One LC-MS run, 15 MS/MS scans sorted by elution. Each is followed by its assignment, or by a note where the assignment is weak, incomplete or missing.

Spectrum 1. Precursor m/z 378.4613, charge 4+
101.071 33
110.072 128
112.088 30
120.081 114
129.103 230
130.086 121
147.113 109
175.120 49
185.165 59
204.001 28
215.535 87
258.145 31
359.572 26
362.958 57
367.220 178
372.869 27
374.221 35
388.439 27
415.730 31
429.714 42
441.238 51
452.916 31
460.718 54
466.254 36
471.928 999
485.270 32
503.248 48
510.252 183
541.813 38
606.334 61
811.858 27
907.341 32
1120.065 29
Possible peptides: unknown

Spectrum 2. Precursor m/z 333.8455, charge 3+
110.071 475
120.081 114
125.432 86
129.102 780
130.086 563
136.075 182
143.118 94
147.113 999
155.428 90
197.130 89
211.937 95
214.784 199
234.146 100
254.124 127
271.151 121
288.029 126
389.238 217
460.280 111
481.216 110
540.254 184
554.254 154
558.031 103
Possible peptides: unidentified

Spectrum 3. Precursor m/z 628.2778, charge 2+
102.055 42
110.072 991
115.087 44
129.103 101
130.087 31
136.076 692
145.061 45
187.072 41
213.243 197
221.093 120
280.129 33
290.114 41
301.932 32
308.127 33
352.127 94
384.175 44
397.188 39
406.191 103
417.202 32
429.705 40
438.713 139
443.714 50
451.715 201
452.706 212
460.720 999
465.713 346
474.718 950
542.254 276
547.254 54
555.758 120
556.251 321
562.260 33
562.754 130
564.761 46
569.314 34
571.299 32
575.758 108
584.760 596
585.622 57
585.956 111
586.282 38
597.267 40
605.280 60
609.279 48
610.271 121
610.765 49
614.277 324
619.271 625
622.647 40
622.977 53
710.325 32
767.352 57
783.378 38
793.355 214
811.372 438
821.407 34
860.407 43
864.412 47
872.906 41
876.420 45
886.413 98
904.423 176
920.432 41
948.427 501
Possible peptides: no peptide assigned

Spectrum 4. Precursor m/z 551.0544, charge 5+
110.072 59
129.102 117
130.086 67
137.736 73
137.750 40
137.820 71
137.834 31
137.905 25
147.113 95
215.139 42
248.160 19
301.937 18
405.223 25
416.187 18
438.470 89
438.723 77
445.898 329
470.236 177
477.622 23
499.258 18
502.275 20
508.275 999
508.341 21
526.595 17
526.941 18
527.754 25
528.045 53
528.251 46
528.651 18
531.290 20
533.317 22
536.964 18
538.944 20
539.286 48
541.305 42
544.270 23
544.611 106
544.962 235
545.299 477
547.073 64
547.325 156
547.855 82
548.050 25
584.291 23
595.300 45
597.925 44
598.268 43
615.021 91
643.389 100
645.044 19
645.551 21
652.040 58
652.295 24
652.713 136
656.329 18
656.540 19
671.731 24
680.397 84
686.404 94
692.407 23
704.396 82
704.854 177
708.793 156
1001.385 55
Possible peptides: unknown

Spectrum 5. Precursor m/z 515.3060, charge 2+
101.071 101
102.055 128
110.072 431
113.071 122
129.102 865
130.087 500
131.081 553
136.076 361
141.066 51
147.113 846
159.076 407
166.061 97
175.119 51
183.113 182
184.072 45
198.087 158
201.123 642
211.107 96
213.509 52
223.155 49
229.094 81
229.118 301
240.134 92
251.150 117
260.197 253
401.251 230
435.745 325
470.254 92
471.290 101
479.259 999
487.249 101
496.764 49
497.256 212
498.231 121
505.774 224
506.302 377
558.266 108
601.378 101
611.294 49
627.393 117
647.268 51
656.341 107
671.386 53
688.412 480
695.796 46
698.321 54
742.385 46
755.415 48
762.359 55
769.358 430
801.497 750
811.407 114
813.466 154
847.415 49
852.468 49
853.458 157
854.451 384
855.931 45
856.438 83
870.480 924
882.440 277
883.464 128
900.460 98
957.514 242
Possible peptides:
1) EVLSARVQK: medium, 70%
2) something unlisted: very low, 30%
Marked peaks:
101.071 101 Q immonium
102.055 128 a1+
110.072 431 ?
113.071 122 ?
129.102 865 y1-H2O+
130.087 500 y1-NH3+
131.081 553 ?
136.076 361 ?
141.066 51 ?
147.113 846 y1+
159.076 407 ?
166.061 97 ?
175.119 51 ?
183.113 182 ?
184.072 45 ?
198.087 158 ?
201.123 642 a2+
211.107 96 b2-H2O+
213.509 52 ?
223.155 49 ?
229.094 81 ?
229.118 301 b2+
240.134 92 ?
251.150 117 ?
260.197 253 ?
401.251 230 y7++
435.745 325 ?
470.254 92 ?
471.290 101 ?
479.259 999 ?
487.249 101 ?
496.764 49 ?
497.256 212 ?
498.231 121 ?
505.774 224 ?
506.302 377 prec-H2O++
558.266 108 ?
601.378 101 y5+
611.294 49 ?
627.393 117 ?
647.268 51 ?
656.341 107 ?
671.386 53 y6-NH3+
688.412 480 y6+
695.796 46 ?
698.321 54 ?
742.385 46 ?
755.415 48 ?
762.359 55 ?
769.358 430 ?
801.497 750 y7+
811.407 114 ?
813.466 154 ?
847.415 49 ?
852.468 49 ?
853.458 157 ?
854.451 384 ?
855.931 45 ?
856.438 83 ?
870.480 924 ?
882.440 277 ?
883.464 128 ?
900.460 98 ?
957.514 242 ?

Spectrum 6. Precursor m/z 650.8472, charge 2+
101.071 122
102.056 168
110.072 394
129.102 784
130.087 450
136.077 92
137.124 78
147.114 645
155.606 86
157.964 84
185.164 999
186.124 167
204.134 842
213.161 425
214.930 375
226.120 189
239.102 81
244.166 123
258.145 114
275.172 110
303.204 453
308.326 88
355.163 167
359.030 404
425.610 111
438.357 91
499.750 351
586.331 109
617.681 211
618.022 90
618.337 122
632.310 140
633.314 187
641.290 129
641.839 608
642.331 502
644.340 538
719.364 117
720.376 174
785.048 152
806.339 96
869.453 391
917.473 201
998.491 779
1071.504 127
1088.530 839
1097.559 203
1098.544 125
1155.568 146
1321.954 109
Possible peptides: unassigned

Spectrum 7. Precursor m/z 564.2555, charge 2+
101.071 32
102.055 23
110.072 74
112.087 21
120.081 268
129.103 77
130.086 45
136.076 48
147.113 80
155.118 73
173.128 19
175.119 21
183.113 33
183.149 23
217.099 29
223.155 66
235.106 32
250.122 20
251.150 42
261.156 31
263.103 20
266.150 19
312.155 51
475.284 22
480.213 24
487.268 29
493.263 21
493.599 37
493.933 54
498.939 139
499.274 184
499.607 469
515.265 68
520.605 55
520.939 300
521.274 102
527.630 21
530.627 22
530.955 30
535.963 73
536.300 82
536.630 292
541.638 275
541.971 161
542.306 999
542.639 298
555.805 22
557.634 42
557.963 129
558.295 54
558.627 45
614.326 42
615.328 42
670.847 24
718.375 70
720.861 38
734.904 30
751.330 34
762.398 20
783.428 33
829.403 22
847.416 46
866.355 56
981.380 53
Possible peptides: no reliable match

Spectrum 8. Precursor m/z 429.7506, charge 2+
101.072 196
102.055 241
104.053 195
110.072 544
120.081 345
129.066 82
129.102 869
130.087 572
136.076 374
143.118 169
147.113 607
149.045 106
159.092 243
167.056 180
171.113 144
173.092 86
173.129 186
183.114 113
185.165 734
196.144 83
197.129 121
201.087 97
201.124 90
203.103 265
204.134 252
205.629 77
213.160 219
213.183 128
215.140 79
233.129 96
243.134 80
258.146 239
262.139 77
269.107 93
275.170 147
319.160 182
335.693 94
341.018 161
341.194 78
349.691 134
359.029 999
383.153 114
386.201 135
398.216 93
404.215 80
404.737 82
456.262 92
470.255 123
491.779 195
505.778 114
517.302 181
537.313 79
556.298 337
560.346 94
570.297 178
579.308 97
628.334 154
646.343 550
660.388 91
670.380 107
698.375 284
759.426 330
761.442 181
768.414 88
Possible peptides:
1) VLELEQK: fairly high, 95%
Theoretical neutral mass: 857.4858 Da
Marked peaks:
101.072 196 Q immonium
102.055 241 E immonium
104.053 195 ?
110.072 544 ?
120.081 345 ?
129.066 82 ?
129.102 869 y1-H2O+
130.087 572 y1-NH3+
136.076 374 ?
143.118 169 ?
147.113 607 y1+
149.045 106 ?
159.092 243 ?
167.056 180 ?
171.113 144 ?
173.092 86 ?
173.129 186 ?
183.114 113 ?
185.165 734 a2+
196.144 83 ?
197.129 121 ?
201.087 97 ?
201.124 90 ?
203.103 265 ?
204.134 252 ?
205.629 77 ?
213.160 219 b2+
213.183 128 ?
215.140 79 ?
233.129 96 ?
243.134 80 ?
258.146 239 y2-NH3+
262.139 77 ?
269.107 93 ?
275.170 147 y2+
319.160 182 ?
335.693 94 ?
341.018 161 ?
341.194 78 ?
349.691 134 ?
359.029 999 ?
383.153 114 ?
386.201 135 y3-H2O+
398.216 93 ?
404.215 80 y3+
404.737 82 ?
456.262 92 ?
470.255 123 ?
491.779 195 ?
505.778 114 ?
517.302 181 y4+
537.313 79 ?
556.298 337 ?
560.346 94 ?
570.297 178 ?
579.308 97 ?
628.334 154 y5-H2O+
646.343 550 y5+
660.388 91 ?
670.380 107 ?
698.375 284 ?
759.426 330 y6+
761.442 181 ?
768.414 88 ?

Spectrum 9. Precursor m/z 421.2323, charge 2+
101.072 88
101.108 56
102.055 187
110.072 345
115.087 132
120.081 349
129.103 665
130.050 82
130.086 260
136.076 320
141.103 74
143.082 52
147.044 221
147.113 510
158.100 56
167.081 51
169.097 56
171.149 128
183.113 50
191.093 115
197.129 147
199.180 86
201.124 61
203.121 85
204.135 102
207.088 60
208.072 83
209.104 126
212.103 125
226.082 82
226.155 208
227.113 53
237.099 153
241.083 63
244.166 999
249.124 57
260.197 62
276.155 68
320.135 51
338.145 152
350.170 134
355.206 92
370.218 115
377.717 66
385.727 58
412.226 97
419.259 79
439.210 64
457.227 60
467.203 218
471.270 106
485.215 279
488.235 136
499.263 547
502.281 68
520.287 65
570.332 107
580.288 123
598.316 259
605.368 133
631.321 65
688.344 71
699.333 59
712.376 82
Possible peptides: no reliable match

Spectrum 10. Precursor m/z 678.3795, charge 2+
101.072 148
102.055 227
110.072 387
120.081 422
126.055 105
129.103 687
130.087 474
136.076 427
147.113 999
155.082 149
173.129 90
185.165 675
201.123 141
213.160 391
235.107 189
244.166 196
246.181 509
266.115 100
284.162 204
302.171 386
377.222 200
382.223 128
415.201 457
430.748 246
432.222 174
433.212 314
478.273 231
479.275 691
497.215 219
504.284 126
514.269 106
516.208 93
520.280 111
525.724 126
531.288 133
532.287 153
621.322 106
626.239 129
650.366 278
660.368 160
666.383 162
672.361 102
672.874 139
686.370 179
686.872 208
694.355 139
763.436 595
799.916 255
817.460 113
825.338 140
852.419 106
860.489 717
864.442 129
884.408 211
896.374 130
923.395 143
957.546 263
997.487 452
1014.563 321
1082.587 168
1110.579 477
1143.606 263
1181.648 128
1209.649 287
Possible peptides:
1) LVEGPPPPPEVPK: fairly high, 90%
Theoretical neutral mass: 1354.7497 Da
Marked peaks:
101.072 148 ?
102.055 227 E immonium
110.072 387 ?
120.081 422 ?
126.055 105 ?
129.103 687 y1-H2O+
130.087 474 y1-NH3+
136.076 427 ?
147.113 999 y1+
155.082 149 ?
173.129 90 ?
185.165 675 a2+
201.123 141 ?
213.160 391 b2+
235.107 189 ?
244.166 196 y2+
246.181 509 ?
266.115 100 ?
284.162 204 ?
302.171 386 ?
377.222 200 ?
382.223 128 y7++
415.201 457 ?
430.748 246 y8++
432.222 174 ?
433.212 314 ?
478.273 231 ?
479.275 691 y9++
497.215 219 ?
504.284 126 ?
514.269 106 ?
516.208 93 ?
520.280 111 internal PPPEV
525.724 126 ?
531.288 133 ?
532.287 153 ?
621.322 106 ?
626.239 129 ?
650.366 278 ?
660.368 160 ?
666.383 162 y6+
672.361 102 ?
672.874 139 ?
686.370 179 ?
686.872 208 ?
694.355 139 ?
763.436 595 y7+
799.916 255 ?
817.460 113 ?
825.338 140 ?
852.419 106 ?
860.489 717 y8+
864.442 129 ?
884.408 211 ?
896.374 130 ?
923.395 143 ?
957.546 263 y9+
997.487 452 ?
1014.563 321 y10+
1082.587 168 ?
1110.579 477 ?
1143.606 263 y11+
1181.648 128 ?
1209.649 287 b12+

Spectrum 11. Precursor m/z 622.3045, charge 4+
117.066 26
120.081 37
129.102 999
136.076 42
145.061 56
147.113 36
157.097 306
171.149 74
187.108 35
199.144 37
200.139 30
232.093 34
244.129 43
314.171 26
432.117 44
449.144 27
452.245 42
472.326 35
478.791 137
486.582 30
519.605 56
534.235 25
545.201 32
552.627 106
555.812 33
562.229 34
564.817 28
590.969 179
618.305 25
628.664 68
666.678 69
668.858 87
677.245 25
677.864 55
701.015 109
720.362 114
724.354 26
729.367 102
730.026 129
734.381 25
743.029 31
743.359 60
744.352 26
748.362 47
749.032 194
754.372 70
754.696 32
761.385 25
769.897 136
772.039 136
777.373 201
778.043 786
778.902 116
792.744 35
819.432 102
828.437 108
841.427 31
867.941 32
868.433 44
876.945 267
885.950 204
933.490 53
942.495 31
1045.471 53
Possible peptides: no reliable match

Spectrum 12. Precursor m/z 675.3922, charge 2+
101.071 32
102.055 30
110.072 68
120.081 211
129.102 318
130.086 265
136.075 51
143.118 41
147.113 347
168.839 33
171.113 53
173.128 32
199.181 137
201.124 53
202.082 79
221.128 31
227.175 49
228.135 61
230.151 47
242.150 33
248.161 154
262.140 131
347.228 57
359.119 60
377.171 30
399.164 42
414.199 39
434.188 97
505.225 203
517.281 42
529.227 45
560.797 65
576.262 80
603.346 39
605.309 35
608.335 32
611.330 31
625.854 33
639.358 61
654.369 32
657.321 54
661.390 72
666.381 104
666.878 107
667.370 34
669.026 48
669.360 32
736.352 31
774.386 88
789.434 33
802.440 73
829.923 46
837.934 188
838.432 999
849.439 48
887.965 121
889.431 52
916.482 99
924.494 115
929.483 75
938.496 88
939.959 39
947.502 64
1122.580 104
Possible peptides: no confident match

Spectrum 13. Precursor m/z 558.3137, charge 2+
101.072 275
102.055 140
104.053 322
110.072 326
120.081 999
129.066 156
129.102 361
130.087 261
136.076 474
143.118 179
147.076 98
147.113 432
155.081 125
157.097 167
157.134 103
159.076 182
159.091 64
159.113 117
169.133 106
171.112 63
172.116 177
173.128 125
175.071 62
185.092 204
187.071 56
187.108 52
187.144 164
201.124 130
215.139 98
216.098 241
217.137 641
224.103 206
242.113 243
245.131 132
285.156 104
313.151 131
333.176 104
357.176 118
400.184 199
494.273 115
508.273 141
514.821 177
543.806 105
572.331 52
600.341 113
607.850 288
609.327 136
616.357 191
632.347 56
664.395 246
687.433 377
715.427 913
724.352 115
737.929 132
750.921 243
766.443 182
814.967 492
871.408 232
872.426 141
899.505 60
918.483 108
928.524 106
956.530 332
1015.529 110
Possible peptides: not identified

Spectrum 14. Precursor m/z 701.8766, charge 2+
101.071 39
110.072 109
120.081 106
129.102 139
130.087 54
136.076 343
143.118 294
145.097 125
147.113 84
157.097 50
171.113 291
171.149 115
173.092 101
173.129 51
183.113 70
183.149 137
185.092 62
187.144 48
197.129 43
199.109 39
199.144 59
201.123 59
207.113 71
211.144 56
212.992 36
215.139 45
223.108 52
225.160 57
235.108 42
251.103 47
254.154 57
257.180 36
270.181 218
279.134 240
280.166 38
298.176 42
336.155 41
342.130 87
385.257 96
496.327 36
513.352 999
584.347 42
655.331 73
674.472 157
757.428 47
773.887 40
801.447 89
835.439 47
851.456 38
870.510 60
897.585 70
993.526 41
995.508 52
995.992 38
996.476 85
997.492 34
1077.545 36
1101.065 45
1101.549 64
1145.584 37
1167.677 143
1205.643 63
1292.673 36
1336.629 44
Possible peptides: none found

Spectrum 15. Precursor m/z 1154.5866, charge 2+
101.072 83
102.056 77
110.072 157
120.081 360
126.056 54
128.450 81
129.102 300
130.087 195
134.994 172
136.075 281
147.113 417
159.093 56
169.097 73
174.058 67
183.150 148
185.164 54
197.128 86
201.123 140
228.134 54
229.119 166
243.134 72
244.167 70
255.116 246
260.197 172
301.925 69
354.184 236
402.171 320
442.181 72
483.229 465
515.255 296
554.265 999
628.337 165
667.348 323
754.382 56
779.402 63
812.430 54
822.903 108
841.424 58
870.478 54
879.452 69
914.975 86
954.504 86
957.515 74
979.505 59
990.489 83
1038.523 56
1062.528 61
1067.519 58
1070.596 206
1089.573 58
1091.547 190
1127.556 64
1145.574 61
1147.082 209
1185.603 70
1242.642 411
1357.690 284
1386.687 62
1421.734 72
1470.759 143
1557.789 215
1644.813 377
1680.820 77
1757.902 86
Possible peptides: unidentified

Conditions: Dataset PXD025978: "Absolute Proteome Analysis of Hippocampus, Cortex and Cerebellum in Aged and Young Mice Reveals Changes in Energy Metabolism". Taxon: Mus musculus. The sample: strain: C57BL/10J; extract: SDS lysate, MED FASP LysC and trypsin digest. The protein sample was treated with trypsin for digestion. MS2 spectra: HCD, acquired on Q Exactive HF.